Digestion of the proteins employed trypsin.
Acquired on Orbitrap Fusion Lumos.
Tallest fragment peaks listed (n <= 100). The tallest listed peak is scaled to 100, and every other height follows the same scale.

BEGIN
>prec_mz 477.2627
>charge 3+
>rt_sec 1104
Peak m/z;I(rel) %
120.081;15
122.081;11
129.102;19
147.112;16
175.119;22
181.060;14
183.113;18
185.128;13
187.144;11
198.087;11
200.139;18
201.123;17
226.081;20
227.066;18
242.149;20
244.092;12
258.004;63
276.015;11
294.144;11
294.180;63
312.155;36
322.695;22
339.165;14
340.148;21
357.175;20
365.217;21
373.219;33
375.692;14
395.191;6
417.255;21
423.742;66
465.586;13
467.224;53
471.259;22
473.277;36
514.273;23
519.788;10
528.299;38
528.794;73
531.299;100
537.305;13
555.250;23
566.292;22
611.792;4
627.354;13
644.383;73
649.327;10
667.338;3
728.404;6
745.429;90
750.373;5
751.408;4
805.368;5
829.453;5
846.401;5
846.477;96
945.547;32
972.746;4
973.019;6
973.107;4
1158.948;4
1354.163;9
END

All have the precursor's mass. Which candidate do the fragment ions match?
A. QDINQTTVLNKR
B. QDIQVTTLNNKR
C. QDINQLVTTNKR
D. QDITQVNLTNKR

Answer: B
Count of matched b and y ions: 5 for A, 14 for B, 5 for C and 7 for D.

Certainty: 99%
Peak labels: 175.119 y1 | 183.113 internal VT-H2O | 201.123 internal VT | 226.081 b2-H2O | 227.066 b2-NH3 | 242.149 internal IQ | 244.092 b2 | 322.695 y5++ | 339.165 b3-H2O | 340.148 b3-NH3 | 357.175 b3 | 373.219 y6++ | 417.255 y3 | 423.742 y7++ | 467.224 b4-H2O | 471.259 prec-H2O+++ | 473.277 y8++ | 514.273 y4-NH3 | 528.299 y9-H2O++ | 528.794 y9-NH3++ | 531.299 y4 | 537.305 y9++ | 566.292 b5-H2O | 627.354 y5-NH3 | 644.383 y5 | 667.338 b6-H2O | 728.404 y6-NH3 | 745.429 y6 | 829.453 y7-NH3 | 846.477 y7 | 945.547 y8